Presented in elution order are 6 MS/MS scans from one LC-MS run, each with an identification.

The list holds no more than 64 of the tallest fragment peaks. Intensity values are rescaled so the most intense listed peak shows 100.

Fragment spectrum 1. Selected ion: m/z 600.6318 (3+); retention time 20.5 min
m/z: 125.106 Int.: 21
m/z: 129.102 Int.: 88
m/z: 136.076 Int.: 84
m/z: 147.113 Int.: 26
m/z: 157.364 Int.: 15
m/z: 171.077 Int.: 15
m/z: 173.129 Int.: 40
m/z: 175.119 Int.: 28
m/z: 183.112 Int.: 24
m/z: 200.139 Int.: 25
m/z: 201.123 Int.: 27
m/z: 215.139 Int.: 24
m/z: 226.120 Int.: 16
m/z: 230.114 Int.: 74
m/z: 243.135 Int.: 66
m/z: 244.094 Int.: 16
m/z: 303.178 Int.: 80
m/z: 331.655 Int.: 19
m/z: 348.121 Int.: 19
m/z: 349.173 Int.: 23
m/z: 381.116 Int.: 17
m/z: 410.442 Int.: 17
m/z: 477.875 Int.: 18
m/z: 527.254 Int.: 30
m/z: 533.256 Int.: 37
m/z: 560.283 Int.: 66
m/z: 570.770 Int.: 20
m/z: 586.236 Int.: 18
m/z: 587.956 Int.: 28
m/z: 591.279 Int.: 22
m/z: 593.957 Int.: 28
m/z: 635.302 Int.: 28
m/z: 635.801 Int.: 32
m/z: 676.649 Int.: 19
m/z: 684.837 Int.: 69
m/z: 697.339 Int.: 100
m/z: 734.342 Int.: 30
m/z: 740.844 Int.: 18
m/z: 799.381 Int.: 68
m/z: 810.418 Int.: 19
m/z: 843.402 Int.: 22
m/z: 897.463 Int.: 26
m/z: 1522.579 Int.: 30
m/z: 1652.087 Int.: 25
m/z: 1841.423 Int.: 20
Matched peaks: 175.12 y1 +R | 303.18 y2 +Q | 560.28 y4 +QE | 697.34 y5 +H | 349.17 y5++ | 810.42 y6 +I | 897.46 y7 +S | 570.77 y9++ +NE | 635.30 y10++ +E | 684.84 y11++ +V | 799.38 y13++ +TQ | 533.26 y13+++ | 201.12 b2 +LS | 183.11 b2-H2O | 173.13 a2 | 593.96 p-H2O+++ | 230.11 TQ internal | 244.09 EN internal | 635.80 y10++ isotope
Interpretation: LSTQVENESIHQEQR isolated at M+2
How sure: very high
Chemical formula: C73H120N24O29
Matched intensity: 52%

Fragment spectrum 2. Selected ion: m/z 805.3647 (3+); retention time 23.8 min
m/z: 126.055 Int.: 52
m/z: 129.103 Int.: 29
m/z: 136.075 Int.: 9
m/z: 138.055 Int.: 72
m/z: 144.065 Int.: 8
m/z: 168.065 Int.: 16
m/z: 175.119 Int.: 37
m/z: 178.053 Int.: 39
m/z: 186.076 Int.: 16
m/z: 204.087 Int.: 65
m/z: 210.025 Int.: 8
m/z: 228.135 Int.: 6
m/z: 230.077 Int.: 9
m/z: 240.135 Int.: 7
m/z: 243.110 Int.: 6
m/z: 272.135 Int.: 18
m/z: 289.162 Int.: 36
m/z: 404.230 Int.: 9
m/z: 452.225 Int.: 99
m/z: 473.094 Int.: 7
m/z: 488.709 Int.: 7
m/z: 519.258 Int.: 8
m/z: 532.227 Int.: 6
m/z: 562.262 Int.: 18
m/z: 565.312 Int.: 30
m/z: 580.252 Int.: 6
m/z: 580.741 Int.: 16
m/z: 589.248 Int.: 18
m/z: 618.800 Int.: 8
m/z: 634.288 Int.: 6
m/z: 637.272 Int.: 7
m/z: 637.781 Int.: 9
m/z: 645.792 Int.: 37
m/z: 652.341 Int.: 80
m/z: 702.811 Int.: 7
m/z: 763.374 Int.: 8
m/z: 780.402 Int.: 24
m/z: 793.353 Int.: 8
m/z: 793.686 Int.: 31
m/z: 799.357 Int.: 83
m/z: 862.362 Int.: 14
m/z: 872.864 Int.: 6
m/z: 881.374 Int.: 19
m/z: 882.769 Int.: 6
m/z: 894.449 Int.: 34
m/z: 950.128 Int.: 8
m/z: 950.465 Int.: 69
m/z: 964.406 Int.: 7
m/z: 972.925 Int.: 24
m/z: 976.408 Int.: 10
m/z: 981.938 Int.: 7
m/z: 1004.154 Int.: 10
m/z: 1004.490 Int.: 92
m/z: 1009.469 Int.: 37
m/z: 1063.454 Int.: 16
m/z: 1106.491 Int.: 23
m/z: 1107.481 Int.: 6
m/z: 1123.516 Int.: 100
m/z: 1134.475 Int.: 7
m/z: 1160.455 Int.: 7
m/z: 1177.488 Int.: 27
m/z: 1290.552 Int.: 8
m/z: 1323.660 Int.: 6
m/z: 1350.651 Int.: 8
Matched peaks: 175.12 y1 +R | 289.16 y2 +N | 452.23 y3 +Y | 565.31 y4 +I | 652.34 y5 +S | 780.40 y6 +Q | 894.45 y7 +N | 1009.47 y8 +D | 1123.52 y9 +N | 562.26 y9++ | 618.80 y10++ +I | 1350.65 y11 +N | 404.23 b3 +KQF | 519.26 b4 +D | 634.29 b5 +D | 862.36 b7 +NN | 976.41 b8 +N | 488.71 b8++ | 1063.45 b9 +S | 532.23 b9++ | 1177.49 b10 +N | 589.25 b10++ | 645.79 b11++ +I | 702.81 b12++ +N | 881.37 b15++ +DNQ | 272.14 y2-NH3 | 763.37 y6-NH3 | 1106.49 y9-NH3 | 1134.48 y19-NH3++ | 240.14 b2-NH3 | 1160.46 b10-NH3 | 580.25 b10-H2O++ | 580.74 b10-NH3++ | 637.27 b11-NH3++ | 872.86 b15-NH3++ | 972.93 b17-NH3++ | 799.36 p-NH3+++ | 228.14 NI internal | 230.08 DN internal | 243.11 NQ internal | 136.08 imm(Y)
Interpretation: KQFDDNNNSNINDNQSIYNR isolated at M+1
How sure: very high
Chemical formula: C98H149N33O39
Matched intensity: 62%

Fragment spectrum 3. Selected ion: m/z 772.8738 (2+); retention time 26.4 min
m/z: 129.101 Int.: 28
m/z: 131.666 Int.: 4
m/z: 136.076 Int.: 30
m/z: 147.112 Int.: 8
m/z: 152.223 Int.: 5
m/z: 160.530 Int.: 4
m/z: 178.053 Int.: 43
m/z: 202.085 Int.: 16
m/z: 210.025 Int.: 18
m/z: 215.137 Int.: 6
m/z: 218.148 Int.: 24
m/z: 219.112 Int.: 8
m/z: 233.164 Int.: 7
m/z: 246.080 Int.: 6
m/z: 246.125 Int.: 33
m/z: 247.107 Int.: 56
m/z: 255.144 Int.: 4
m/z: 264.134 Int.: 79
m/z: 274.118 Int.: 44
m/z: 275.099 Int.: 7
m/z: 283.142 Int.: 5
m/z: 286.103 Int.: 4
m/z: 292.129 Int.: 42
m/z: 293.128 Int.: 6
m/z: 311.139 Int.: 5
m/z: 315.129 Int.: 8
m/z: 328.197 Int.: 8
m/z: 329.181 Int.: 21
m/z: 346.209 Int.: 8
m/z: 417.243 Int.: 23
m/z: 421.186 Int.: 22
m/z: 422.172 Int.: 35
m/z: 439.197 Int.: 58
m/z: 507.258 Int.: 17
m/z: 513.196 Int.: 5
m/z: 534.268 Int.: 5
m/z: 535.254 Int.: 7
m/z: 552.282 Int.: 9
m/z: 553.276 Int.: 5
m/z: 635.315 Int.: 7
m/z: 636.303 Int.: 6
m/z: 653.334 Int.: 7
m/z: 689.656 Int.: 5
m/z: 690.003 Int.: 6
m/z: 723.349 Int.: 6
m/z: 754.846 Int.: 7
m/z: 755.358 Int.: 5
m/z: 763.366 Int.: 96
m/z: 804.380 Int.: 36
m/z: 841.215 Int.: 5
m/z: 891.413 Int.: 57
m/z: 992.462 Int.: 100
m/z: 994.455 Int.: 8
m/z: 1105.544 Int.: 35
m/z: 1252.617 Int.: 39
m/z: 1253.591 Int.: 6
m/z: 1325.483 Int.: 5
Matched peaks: 147.11 y1 +K | 218.15 y2 +A | 346.21 y3 +Q | 417.24 y4 +A | 804.38 y8 | 891.41 y9 +S | 992.46 y10 +T | 1105.54 y11 +I | 553.28 y11++ | 1252.62 y12 +F | 292.13 b2 +QY | 439.20 b3 +F | 552.28 b4 +I | 653.33 b5 +T | 129.10 y1-H2O | 328.20 y3-H2O | 329.18 y3-NH3 | 274.12 b2-H2O | 275.10 b2-NH3 | 421.19 b3-H2O | 422.17 b3-NH3 | 534.27 b4-H2O | 535.25 b4-NH3 | 635.32 b5-H2O | 636.30 b5-NH3 | 264.13 a2 | 763.37 p-H2O++ | 215.14 IT internal | 283.14 YF-CO internal | 311.14 YF internal | 315.13 NEA internal | 136.08 imm(Y)
Interpretation: QYFITSGSNEAQAK isolated at M+1
How sure: very high
Chemical formula: C67H102N18O24
Matched intensity: 75%

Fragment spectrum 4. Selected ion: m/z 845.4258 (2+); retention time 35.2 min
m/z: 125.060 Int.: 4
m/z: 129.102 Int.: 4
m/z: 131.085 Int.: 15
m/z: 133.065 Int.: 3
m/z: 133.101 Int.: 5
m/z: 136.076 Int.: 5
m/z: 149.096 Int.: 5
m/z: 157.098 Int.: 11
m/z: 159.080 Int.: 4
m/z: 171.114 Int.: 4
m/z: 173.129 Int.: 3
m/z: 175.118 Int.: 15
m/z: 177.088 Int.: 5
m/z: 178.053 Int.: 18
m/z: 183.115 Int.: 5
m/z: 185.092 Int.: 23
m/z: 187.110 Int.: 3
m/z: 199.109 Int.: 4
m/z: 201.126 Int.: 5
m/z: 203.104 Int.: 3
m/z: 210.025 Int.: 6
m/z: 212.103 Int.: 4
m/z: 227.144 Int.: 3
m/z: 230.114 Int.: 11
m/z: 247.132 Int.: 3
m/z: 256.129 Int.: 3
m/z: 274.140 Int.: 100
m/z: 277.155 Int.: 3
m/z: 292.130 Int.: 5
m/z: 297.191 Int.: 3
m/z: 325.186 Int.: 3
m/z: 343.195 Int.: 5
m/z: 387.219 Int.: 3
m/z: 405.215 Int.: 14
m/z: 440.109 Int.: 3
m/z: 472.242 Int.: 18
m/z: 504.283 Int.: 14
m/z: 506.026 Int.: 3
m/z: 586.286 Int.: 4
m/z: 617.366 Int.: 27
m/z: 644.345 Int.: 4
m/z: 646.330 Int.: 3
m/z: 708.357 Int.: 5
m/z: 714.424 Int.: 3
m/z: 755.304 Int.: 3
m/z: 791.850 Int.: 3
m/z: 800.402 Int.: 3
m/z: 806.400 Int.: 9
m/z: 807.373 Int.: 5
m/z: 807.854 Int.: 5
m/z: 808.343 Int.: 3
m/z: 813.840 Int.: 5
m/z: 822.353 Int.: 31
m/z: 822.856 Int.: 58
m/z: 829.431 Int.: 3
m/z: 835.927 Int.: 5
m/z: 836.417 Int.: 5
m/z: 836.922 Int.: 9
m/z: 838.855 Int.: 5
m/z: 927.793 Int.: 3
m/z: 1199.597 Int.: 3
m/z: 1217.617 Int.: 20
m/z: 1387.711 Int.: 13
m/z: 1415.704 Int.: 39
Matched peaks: 177.09 y2 +SA | 274.14 y3 +P | 472.24 y5 +PT | 586.29 y6 +N | 1199.60 y11 | 230.11 b3 +AAS | 343.20 b4 +L | 806.40 b7 +FC[+57.0215]R | 1217.62 b11 | 1415.70 b13 +PT | 708.36 b13++ | 800.40 b15++ +PS | 159.08 y2-H2O | 256.13 y3-H2O | 212.10 b3-H2O | 325.19 b4-H2O | 1387.71 a13 | 835.93 p-H2O++ | 836.42 p-NH3++ | 836.92 p-NH3++ isotope
Interpretation: AASLFC[+57.0215]RPLSNPTPSA isolated at M+1
How sure: very high
Chemical formula: C73H117N21O23S
Matched intensity: 43%

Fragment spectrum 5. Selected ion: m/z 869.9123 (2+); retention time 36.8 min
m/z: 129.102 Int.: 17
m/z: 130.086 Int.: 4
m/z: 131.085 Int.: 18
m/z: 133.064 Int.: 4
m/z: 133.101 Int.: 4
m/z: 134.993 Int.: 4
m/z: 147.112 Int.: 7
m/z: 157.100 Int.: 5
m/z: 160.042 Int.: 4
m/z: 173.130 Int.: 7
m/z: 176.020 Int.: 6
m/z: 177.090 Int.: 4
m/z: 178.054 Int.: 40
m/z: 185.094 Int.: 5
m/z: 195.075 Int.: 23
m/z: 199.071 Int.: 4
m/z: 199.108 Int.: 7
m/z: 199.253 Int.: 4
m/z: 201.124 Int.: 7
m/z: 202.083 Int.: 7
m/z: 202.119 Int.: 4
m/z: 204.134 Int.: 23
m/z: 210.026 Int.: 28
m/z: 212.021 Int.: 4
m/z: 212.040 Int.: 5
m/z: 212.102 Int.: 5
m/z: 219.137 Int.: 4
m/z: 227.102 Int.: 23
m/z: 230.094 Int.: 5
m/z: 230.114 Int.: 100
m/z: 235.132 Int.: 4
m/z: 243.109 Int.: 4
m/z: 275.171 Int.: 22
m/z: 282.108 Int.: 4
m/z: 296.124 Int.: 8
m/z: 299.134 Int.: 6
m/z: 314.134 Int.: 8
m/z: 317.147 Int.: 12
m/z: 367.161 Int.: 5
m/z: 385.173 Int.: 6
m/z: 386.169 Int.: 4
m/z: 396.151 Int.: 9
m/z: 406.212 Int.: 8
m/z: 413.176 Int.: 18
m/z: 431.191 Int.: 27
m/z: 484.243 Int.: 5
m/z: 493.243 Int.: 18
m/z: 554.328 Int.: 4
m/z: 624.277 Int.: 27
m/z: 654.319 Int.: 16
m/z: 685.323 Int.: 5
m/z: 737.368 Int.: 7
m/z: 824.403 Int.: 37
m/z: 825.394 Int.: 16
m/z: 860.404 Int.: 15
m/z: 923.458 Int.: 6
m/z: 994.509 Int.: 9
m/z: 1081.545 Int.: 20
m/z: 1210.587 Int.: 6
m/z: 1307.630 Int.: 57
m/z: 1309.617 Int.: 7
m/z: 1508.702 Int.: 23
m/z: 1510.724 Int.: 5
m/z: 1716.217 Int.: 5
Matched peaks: 147.11 y1 +K | 204.13 y2 +G | 275.17 y3 +A | 406.21 y4 +M | 493.24 y5 +S | 624.28 y6 +M | 737.37 y7 +I | 824.40 y8 +S | 923.46 y9 +V | 994.51 y10 +A | 1081.55 y11 +S | 1210.59 y12 +E | 1307.63 y13 +P | 654.32 y13++ | 1508.70 y15 +SN | 230.11 b2 +TQ | 317.15 b3 +S | 431.19 b4 +N | 129.10 y1-H2O | 130.09 y1-NH3 | 212.10 b2-H2O | 299.13 b3-H2O | 413.18 b4-H2O | 202.12 a2 | 860.40 p-H2O++ | 173.13 SI-CO internal | 199.11 PE-CO internal | 201.12 SI internal | 202.08 SN internal | 227.10 PE internal | 296.12 PES-H2O internal | 314.13 PES internal | 385.17 PESA internal | 484.24 PESAV internal
Interpretation: TQSNPESAVSIMSMAGK isolated at M+1
How sure: very high
Chemical formula: C70H120N20O27S2
Matched intensity: 70%

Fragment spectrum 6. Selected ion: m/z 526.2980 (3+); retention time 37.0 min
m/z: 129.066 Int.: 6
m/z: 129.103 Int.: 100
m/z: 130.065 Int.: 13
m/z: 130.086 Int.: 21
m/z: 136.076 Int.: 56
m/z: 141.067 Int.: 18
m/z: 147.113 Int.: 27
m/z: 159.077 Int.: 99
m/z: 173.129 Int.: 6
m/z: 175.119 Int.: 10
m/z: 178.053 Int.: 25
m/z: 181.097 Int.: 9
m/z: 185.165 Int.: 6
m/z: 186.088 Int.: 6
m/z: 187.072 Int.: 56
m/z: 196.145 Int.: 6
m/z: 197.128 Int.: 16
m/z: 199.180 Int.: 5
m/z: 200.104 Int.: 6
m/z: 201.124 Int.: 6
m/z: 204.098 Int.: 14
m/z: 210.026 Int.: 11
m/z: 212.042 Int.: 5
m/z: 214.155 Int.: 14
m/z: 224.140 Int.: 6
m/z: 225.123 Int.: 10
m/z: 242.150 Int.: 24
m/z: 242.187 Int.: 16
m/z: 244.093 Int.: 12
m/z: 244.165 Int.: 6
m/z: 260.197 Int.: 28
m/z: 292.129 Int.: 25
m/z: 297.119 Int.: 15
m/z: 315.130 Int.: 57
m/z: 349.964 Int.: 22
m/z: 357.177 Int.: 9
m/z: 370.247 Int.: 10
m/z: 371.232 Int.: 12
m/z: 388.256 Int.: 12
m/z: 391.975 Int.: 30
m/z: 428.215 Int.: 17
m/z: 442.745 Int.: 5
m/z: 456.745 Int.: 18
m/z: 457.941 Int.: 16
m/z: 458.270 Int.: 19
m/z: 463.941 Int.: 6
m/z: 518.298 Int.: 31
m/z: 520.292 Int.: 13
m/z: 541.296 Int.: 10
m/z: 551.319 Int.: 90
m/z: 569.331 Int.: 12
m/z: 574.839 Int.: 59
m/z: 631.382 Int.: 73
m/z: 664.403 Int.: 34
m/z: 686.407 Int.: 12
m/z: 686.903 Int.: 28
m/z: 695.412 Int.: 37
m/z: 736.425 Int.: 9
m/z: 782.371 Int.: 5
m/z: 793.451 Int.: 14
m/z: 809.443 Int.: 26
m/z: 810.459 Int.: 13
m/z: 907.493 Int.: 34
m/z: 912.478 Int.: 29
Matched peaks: 147.11 y1 +K | 260.20 y2 +L | 388.26 y3 +Q | 551.32 y4 +Y | 664.40 y5 +L | 793.45 y6 +E | 907.49 y7 +N | 518.30 y8++ +K | 574.84 y9++ +L | 631.38 y10++ +I | 695.41 y11++ +Q | 463.94 y11+++ | 187.07 b2 +DA | 315.13 b3 +Q | 428.22 b4 +I | 541.30 b5 +L | 912.48 b8 +KNE | 456.75 b8++ | 129.10 y1-H2O | 130.09 y1-NH3 | 242.19 y2-H2O | 370.25 y3-H2O | 371.23 y3-NH3 | 686.41 y11-H2O++ | 686.90 y11-NH3++ | 297.12 b3-H2O | 159.08 a2 | 520.29 p-NH3+++ | 200.10 AQ internal | 214.16 QI-CO internal | 242.15 QI internal | 244.09 NE internal | 292.13 YQ internal | 357.18 NEL internal | 136.08 imm(Y)
Interpretation: DAQILKNELYQLK isolated at M+1
How sure: very high
Chemical formula: C71H118N18O22
Matched intensity: 76%

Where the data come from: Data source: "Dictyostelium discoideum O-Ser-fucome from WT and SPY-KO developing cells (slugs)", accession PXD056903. The sample was obtained from Dictyostelium discoideum. O-fucosylated proteins of Dictyostelium discoideum slugs were captured by immunoprecipitation with anti-O-Ser-fucose antibodies. Wild-type AX3 was compared with a spy knockout lacking the O-fucosyltransferase, using three biological replicates with three technical replicates each. Sample details: strain: AX3; genotype: wild type; treatment: immunoprecipitation with anti-O-Ser-fucose antibody; extract: anti-FOS immunoprecipitate. Proteolysis was carried out with trypsin. Instrument: Q Exactive Plus, HCD.